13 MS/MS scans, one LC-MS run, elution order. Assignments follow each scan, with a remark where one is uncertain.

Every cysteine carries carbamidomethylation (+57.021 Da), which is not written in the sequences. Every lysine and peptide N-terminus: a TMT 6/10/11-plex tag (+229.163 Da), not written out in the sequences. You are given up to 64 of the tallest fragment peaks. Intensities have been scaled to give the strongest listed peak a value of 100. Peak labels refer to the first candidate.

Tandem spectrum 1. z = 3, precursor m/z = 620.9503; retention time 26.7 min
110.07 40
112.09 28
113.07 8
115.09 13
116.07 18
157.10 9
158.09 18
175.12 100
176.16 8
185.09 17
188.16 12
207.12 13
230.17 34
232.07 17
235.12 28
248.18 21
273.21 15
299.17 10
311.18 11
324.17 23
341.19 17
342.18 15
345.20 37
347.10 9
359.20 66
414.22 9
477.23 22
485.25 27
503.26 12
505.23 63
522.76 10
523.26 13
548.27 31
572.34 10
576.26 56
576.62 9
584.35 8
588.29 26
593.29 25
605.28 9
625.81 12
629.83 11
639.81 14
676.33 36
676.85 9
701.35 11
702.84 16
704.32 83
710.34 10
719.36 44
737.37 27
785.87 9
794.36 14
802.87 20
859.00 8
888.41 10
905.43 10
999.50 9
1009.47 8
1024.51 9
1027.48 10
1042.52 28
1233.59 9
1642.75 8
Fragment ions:
mz,ion
175.12,y1 +R
359.20,y3 +PS
345.20,b1 +D
505.23,b2 +C
576.26,b3 +A
704.32,b4 +Q
888.41,b6 +PS
522.76,b7++ +R
639.81,b9++ +PH
158.09,y1-NH3
341.19,y3-H2O
342.18,y3-NH3
485.25,y5-H3PO4
719.36,y7-H3PO4
629.83,y12-H3PO4++
1027.48,b7-NH3
702.84,b11-H3PO4++
477.23,a2
548.27,a3
676.33,a4
588.29,prec-H3PO4+++
157.10,internal PS-CO
185.09,internal PS
207.12,internal PH-CO
232.07,internal CA
235.12,internal PH
110.07,imm(H)
112.09,imm(R-NH3)
230.17,intact tag
Best hit: DCAQPSRPHGS[Phospho]PSR
Chance of being right: 0.99
Modifications: phosphorylation on S11; Elemental formula: C69[13C]4H119N25[15N]O27PS; Theoretical neutral mass: 1859.8301 Da; Precursor mass error: -0.5 ppm; Intensity explained: 67%; Taxon: Homo sapiens

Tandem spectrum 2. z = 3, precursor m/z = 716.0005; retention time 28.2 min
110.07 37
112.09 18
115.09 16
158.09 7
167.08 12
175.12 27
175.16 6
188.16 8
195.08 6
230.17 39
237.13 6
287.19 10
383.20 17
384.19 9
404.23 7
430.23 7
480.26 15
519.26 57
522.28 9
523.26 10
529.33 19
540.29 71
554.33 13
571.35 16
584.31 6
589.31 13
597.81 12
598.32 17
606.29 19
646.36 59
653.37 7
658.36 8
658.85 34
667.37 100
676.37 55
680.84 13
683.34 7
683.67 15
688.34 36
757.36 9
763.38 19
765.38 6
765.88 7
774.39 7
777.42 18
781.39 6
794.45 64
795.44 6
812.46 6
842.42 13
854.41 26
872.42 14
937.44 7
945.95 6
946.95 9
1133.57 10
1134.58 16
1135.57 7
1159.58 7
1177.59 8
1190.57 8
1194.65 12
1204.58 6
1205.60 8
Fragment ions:
mz,ion
175.12,y1 +R
688.34,y6
404.23,b2 +SS
519.26,b3 +D
606.29,b4 +S
430.23,b6++ +PR
597.81,b9++ +PTH
158.09,y1-NH3
757.36,y7-H3PO4
854.41,y8-H3PO4
765.38,y14-H3PO4++
842.42,b6-NH3
680.84,b11-H3PO4++
683.34,prec-H3PO4+++
110.07,imm(H)
112.09,imm(R-NH3)
230.17,intact tag
683.67,prec-H3PO4+++ M+1
765.88,y14-H3PO4++ M+1
Best hit: SSDSPRPTHPS[Phospho]PQSSNR
Chance of being right: 0.95
Modifications: phosphorylation on S11; Elemental formula: C81[13C]4H138N28[15N]O34P; Theoretical neutral mass: 2144.9803 Da; Precursor mass error: -0.3 ppm; Intensity explained: 32%; Taxon: Homo sapiens

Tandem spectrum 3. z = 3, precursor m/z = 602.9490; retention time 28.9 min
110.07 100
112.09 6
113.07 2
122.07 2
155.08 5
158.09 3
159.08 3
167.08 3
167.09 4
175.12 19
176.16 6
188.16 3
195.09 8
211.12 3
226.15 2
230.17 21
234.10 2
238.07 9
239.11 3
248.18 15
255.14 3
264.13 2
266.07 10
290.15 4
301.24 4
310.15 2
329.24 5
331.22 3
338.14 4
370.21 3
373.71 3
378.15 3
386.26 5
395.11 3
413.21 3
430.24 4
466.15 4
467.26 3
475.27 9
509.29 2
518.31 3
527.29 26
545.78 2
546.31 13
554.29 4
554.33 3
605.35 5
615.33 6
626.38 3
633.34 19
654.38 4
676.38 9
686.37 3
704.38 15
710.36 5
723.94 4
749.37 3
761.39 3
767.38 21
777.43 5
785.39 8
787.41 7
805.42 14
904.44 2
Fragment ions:
mz,ion
175.12,y1 +R
430.24,y4 +PGT
527.29,y5 +P
331.22,b1 +T
475.27,b3 +GS
546.31,b4 +A
633.34,b5 +S
704.38,b6 +A
805.42,b7 +T
158.09,y1-NH3
413.21,y4-NH3
509.29,y5-H2O
255.14,y5-H2O++
710.36,y8-H3PO4
767.38,y9-H3PO4
904.44,y10-H3PO4
615.33,b5-H2O
686.37,b6-H2O
787.41,b7-H2O
518.31,a4
605.35,a5
676.38,a6
777.43,a7
155.08,internal PG
159.08,internal SA
167.09,internal HG-CO
195.09,internal HG
211.12,internal TH-CO
239.11,internal TH
310.15,internal ATH
110.07,imm(H)
112.09,imm(R-NH3)
230.17,intact tag
Best hit: TGSASATHGGGS[Phospho]PPGTR
Chance of being right: 0.99
Modifications: phosphorylation on S12; Elemental formula: C67[13C]4H117N23[15N]O29P; Theoretical neutral mass: 1805.8260 Da; Precursor mass error: -0.5 ppm; Intensity explained: 73%; Taxon: Homo sapiens

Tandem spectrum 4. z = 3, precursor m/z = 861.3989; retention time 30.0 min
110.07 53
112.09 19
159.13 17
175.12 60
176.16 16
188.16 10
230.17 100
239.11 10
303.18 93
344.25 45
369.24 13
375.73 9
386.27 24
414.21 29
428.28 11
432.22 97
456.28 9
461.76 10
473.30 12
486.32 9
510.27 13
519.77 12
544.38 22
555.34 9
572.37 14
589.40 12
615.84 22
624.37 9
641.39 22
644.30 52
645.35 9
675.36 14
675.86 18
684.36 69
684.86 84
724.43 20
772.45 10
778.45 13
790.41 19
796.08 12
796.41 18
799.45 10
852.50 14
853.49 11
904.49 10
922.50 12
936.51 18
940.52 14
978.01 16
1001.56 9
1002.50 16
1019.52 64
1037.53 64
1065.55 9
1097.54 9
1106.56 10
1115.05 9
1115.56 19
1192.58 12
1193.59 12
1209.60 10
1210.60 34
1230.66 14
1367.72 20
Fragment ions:
mz,ion
175.12,y1 +R
303.18,y2 +Q
432.22,y3 +E
644.30,y5 +PD
1001.56,y6 +K
1230.66,y8 +TQ
615.84,y8++
1367.72,y9 +H
684.36,y9++
386.27,b1 +R
473.30,b2 +S
572.37,b3 +V
414.21,y3-H2O
675.36,y9-H2O++
675.86,y9-NH3++
456.28,b2-NH3
555.34,b3-NH3
641.39,b4-H3PO4
778.45,b5-H3PO4
544.38,a3
239.11,internal HT
486.32,internal QK
724.43,internal HTQK
110.07,imm(H)
112.09,imm(R-NH3)
230.17,intact tag
684.86,y9++ M+1
Best hit: RSVS[Phospho]HGS[Phospho]N[Deamidated]HTQKPDEQR
Chance of being right: 0.70
Close rivals: RSVS[Phospho]HGS[Phospho]NHTQKPDEQR with an M+1 precursor (prob. 0.15); something else (prob. 0.15)
Either deamidation, or the instrument picked a heavier isotope.
Taxon: Homo sapiens

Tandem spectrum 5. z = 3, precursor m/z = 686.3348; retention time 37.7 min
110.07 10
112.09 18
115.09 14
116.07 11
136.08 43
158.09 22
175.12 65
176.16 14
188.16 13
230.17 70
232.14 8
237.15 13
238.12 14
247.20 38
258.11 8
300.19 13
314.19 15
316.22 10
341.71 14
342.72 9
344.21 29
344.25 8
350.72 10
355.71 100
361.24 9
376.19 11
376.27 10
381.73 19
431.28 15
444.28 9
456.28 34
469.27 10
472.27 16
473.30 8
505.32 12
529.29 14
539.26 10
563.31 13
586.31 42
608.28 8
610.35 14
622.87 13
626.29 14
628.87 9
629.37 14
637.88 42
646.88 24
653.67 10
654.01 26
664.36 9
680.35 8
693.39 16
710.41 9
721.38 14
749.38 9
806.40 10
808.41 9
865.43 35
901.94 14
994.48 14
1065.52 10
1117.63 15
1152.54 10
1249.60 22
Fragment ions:
mz,ion
175.12,y1 +R
563.31,y5
664.36,y6 +T
808.41,y8 +GS
865.43,y9 +G
994.48,y10 +E
1065.52,y11 +A
1152.54,y12 +S
473.30,b2 +SR
237.15,b2++
314.19,b4++ +PG
158.09,y1-NH3
456.28,b2-NH3
610.35,b4-NH3
710.41,b5-H3PO4
355.71,b5-H3PO4++
653.67,prec-H3PO4+++
258.11,internal AEG
112.09,imm(R-NH3)
230.17,intact tag
Best hit: SRPGT[Phospho]PSAEGGSTSSTLR
Chance of being right: 0.98
Modifications: phosphorylation on T5; Elemental formula: C77[13C]4H139N25[15N]O34P; Theoretical neutral mass: 2055.9789 Da; Precursor mass error: +1.8 ppm; Intensity explained: 41%; Taxon: Homo sapiens

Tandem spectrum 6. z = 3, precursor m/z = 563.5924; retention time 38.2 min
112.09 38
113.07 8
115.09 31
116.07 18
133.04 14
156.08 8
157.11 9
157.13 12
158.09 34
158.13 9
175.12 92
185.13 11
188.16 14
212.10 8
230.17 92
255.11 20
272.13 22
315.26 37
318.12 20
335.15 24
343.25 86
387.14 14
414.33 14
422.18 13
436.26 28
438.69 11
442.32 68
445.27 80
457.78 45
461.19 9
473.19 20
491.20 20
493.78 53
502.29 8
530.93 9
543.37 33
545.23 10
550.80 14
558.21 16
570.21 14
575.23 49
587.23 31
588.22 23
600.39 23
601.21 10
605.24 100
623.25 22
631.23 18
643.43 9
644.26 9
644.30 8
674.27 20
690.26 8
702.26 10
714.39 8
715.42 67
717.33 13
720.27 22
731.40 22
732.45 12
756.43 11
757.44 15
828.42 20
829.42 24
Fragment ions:
mz,ion
175.12,y1 +R
335.15,y2 +C
422.18,y3 +S
343.25,b1 +L
442.32,b2 +V
543.37,b3 +T
600.39,b4 +G
715.42,b5 +D
436.26,b6++ +R
157.11,y1-H2O
158.09,y1-NH3
318.12,y2-NH3
491.20,y4-H3PO4
605.24,y5-H3PO4
315.26,a1
414.33,a2
272.13,internal DR
112.09,imm(R-NH3)
133.04,imm(C(cam))
230.17,intact tag
Best hit: LVTGDRNNS[Phospho]SCR with an M+1 precursor
Chance of being right: 0.75
Close rivals: LVTGDRNNSS[Phospho]CR with an M+1 precursor (prob. 0.10); something else (prob. 0.15)
The doubt is over which residue is modified.
Taxon: Homo sapiens

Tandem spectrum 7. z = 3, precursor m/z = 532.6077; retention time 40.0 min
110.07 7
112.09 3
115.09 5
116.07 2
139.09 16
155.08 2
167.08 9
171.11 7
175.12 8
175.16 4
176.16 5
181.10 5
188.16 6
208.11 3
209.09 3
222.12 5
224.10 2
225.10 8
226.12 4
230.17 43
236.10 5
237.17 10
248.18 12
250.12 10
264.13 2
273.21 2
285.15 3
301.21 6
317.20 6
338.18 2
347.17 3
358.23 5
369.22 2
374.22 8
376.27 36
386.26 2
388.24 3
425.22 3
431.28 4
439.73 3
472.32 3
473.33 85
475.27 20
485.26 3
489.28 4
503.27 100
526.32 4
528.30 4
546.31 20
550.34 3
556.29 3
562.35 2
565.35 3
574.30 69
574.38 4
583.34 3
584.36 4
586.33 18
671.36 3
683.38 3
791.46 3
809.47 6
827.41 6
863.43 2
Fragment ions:
mz,ion
376.27,y1 +K
473.33,y2 +P
237.17,y2++
574.38,y3 +T
317.20,b1 +S
374.22,b2 +G
503.27,b3 +E
574.30,b4 +A
671.36,b5 +P
485.26,b3-H2O
556.29,b4-H2O
827.41,b7-H3PO4
475.27,a3
546.31,a4
230.17,intact tag
Best hit: SGEAPSS[Phospho]PTPK
Chance of being right: 0.80
Close rivals: SGEAPS[Phospho]SPTPK (prob. 0.15)
The doubt is over which residue is modified.
Taxon: Homo sapiens

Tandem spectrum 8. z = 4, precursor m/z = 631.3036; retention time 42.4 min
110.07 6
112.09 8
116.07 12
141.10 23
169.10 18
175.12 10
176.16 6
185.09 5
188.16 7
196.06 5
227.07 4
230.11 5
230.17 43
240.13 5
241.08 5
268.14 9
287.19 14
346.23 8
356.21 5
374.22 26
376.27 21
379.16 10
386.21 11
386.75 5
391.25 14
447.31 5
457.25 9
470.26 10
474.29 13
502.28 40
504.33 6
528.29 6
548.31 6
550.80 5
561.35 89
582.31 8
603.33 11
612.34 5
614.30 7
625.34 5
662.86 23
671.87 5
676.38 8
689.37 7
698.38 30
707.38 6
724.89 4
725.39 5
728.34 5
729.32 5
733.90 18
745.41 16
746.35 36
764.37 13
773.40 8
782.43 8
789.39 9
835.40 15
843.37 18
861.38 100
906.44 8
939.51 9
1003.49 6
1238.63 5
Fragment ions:
mz,ion
376.27,y1 +K
447.31,y2 +A
504.33,y3 +G
561.35,y4 +G
676.38,y5 +N[Deamidated]
287.19,b1 +G
374.22,b2 +S
502.28,b3 +Q
746.35,b5 +ED
861.38,b6 +D
745.41,y6-H2O
939.51,y8-H2O
470.26,y8-H2O++
548.31,y9-H2O++
612.34,y10-H2O++
662.86,y11-H3PO4++
698.38,y12-H3PO4++
733.90,y13-H3PO4++
782.43,y14-H3PO4++
356.21,b2-H2O
614.30,b4-NH3
728.34,b5-H2O
729.32,b5-NH3
843.37,b6-H2O
346.23,a2
474.29,a3
141.10,internal PA-CO
169.10,internal PA
185.09,internal PS
240.13,internal PAA
112.09,imm(R-NH3)
230.17,intact tag
Best hit: GSQEDDPAAT[Phospho]QRPPSN[Deamidated]GGAK
Chance of being right: 0.90
Modifications: phosphorylation on T10 and deamidation on N16; Elemental formula: C95[13C]8H167N28[15N]2O41P; Theoretical neutral mass: 2521.1852 Da; Precursor mass error: +0.0 ppm; Intensity explained: 72%; Taxon: Homo sapiens

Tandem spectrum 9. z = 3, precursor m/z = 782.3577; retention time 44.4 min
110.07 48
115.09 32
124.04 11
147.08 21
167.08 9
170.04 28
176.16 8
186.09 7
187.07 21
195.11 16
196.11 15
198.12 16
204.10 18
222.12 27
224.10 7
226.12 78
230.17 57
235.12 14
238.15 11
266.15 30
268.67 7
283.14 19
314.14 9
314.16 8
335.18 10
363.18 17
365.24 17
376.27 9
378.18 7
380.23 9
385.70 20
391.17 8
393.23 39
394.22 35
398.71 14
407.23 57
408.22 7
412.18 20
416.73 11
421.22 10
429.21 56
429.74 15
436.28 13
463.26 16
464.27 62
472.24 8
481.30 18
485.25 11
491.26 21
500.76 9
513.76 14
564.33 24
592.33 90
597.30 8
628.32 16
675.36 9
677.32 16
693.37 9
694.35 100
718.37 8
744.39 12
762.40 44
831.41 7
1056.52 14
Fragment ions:
mz,ion
147.08,y1 +Q
204.10,y2 +G
429.21,y4 +PQ
597.30,y6 +PA
694.35,y7 +P
831.41,y8 +H
1056.52,y10 +PQ
393.23,b1 +Y
464.27,b2 +A
592.33,b3 +Q
693.37,b4 +T
186.09,y2-H2O
187.07,y2-NH3
314.14,y3-H2O
412.18,y4-NH3
677.32,y7-NH3
675.36,b4-H2O
762.40,b5-H3PO4
365.24,a1
436.28,a2
564.33,a3
195.11,internal PP
198.12,internal PQ-CO
226.12,internal PQ
235.12,internal HP
266.15,internal PPA
283.14,internal PQG
363.18,internal PQH
491.26,internal PPAPQ
628.32,internal PQHPPA
110.07,imm(H)
230.17,intact tag
Best hit: YAQTS[Phospho]PQGM[Oxidation]PQHPPAPQGQ
Chance of being right: 0.98
Modifications: phosphorylation on S5 and oxidation on M9; Elemental formula: C95[13C]4H151N27[15N]O34PS; Theoretical neutral mass: 2344.0510 Da; Precursor mass error: +0.1 ppm; Intensity explained: 66%; Taxon: Homo sapiens

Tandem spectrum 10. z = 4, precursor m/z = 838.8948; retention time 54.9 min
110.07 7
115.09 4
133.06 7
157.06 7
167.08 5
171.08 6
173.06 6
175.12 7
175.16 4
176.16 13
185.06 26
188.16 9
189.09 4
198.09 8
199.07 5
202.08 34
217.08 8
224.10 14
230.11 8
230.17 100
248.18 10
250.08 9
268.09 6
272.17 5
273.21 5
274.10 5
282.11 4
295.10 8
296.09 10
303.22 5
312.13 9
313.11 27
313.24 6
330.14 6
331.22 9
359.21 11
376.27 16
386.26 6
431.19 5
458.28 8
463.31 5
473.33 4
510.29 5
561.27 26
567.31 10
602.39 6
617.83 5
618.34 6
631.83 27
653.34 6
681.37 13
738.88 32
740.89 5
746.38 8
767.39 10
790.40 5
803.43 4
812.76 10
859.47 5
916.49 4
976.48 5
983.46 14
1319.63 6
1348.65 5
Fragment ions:
mz,ion
133.06,y1 +N
359.21,b1 +E
561.27,b3 +SD
510.29,b5++ +TK
567.31,b6++ +N
631.83,b7++ +E
681.37,b8++ +V
738.88,b9++ +N[Deamidated]
767.39,b10++ +G
202.08,y2-H2O
330.14,y3-H2O
431.19,y4-H2O
331.22,a1
274.10,internal N[Deamidated]GT
230.17,intact tag
Best hit: ESDTKNEVN[Deamidated]GTS[Phospho]EDIKSEGDTQSN
Chance of being right: 0.60
Close rivals: ESDTKNEVNGTSEDIKSEGDTQS[Phospho]N with an M+1 precursor (prob. 0.25); something else (prob. 0.15)
Taxon: Homo sapiens

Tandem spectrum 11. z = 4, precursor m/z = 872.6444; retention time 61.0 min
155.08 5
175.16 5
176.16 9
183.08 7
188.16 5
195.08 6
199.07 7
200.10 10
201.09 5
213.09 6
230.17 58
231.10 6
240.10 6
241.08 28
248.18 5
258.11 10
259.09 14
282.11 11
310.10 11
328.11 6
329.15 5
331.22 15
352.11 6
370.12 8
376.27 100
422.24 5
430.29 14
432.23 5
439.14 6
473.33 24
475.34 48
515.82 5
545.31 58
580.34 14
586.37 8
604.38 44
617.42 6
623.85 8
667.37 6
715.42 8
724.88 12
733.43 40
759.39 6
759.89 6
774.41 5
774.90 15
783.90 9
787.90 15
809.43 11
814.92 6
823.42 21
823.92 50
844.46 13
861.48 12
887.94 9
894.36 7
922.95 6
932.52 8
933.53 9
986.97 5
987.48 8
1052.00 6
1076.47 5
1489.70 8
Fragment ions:
mz,ion
376.27,y1 +K
475.34,y2 +V
604.38,y3 +E
733.43,y4 +E
861.48,y5 +Q
932.52,y6 +A
331.22,b1 +T
430.29,b2 +V
545.31,b3 +N[Deamidated]
515.82,b6++ +GKA
580.34,b7++ +E
586.37,y3-H2O
715.42,y4-H2O
844.46,y5-NH3
422.24,y5-H2O++
183.08,internal AE-H2O
200.10,internal AQ
201.09,internal AE
231.10,internal EE-CO
240.10,internal QE-H2O
241.08,internal EE-H2O
258.11,internal QE
259.09,internal EE
329.15,internal EAQ
230.17,intact tag
933.53,y6 M+1
Best hit: TVN[Deamidated]GKAES[Phospho]S[Phospho]DSGAESEEEEAQEEVK
Chance of being right: 0.90
Modifications: deamidation on N3, phosphorylation on S8 and phosphorylation on S9; Elemental formula: C128[13C]12H228N31[15N]3O64P2; Theoretical neutral mass: 3486.5420 Da; Precursor mass error: +1.8 ppm; Intensity explained: 61%; Taxon: Homo sapiens

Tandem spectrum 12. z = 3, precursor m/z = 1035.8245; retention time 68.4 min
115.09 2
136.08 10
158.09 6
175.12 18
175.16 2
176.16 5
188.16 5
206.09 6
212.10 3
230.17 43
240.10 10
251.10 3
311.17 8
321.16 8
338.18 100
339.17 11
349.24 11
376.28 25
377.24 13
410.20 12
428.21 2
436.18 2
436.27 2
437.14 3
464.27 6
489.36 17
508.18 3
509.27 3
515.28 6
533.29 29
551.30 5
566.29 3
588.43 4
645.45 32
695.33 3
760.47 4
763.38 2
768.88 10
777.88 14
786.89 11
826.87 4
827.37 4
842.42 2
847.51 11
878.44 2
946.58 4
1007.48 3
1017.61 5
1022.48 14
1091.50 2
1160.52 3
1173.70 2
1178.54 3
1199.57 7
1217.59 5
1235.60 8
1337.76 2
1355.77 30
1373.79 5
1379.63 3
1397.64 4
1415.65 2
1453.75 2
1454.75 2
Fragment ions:
mz,ion
376.28,y1 +K
1178.54,y16++
377.24,b1 +F
464.27,b2 +S
551.30,b3 +S
878.44,b6 +PTE
1007.48,b7 +E
1235.60,b9 +LD
777.88,b11++ +YR
533.29,b3-H2O
1217.59,b9-H2O
768.88,b11-H2O++
349.24,a1
436.27,a2
136.08,imm(Y)
230.17,intact tag
Best hit: FSSPTEELDYRNSYEIEYM[Oxidation]EK with an M+1 precursor
Chance of being right: 0.65
Close rivals: FSSPTEELDYRN[Deamidated]SYEIEYM[Oxidation]EK (prob. 0.25)
Either deamidation, or the instrument picked a heavier isotope.
Taxon: Homo sapiens

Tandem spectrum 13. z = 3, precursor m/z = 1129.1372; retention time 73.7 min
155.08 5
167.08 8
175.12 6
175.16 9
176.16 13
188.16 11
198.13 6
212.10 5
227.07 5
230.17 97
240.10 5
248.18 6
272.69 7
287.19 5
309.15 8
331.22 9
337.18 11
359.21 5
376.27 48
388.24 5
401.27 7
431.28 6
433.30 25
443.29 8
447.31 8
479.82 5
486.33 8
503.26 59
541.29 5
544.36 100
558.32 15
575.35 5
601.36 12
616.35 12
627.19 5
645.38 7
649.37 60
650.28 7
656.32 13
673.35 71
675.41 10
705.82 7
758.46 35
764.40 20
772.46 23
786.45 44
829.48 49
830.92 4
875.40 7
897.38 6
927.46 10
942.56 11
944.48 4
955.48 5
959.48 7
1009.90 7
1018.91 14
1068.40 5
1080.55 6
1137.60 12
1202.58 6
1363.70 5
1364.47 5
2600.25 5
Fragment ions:
mz,ion
376.27,y1 +K
447.31,y2 +A
544.36,y3 +P
272.69,y3++
675.41,y4 +M
772.46,y5 +P
829.48,y6 +G
942.56,y7 +I
287.19,b1 +G
443.29,b2 +R
558.32,b3 +D
673.35,b4 +D
337.18,b4++
955.48,b7 +PGQ
541.29,b3-NH3
656.32,b4-NH3
705.82,b11-H3PO4++
230.17,intact tag
Best hit: GRDDPGQQET[Phospho]DS[Phospho]S[Phospho]EDEDIIGPMPAK
Chance of being right: 0.90
Modifications: phosphorylation on T10, phosphorylation on S12 and phosphorylation on S13; Elemental formula: C124[13C]8H214N33[15N]2O60P3S; Theoretical neutral mass: 3384.3913 Da; Precursor mass error: -0.4 ppm; Intensity explained: 48%; Taxon: Homo sapiens

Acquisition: Origin (species): Homo sapiens. Conditions of this sample: strain: KKU-100; material: biliary tract cancer cells; extract: IMAC phosphopeptide enrichment. For digestion, trypsin was used. Tandem mass spectra were obtained on Q Exactive.